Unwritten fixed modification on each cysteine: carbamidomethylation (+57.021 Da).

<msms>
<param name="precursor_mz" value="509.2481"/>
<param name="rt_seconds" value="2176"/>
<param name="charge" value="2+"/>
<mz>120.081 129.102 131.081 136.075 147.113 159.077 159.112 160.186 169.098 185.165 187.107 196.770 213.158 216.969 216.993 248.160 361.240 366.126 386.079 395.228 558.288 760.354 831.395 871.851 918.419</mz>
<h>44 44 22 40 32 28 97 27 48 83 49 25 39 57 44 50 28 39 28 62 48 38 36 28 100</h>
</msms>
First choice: VSASDYFTK, 0.99
Precursor error: +0.2 ppm; Cleavages seen: 7 of 8; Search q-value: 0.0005; Organism: Aspergillus fumigatus; Neutral mass: 1016.482 Da; Stretches of unproven order: S4-D5
Ion assignments:
  918.42 y(8)
  159.11 a(2)
  395.23 y(3)
  248.16 y(2)
  187.11 b(2)
  169.10 b(2)-H2O
  558.29 y(4)
  129.10 y(1)-H2O
  120.08 imm F
  136.08 imm Y
  366.13 int SDY
  760.35 y(6)
  831.40 y(7)
  147.11 y(1)
  159.08 int SA
  131.08 int SA-CO

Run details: The sample comes from Aspergillus fumigatus CEA10. Sample conditions: strain: CEA10; extract: SDS buffer extract. The sample was digested using trypsin. Instrument | Q Exactive HF.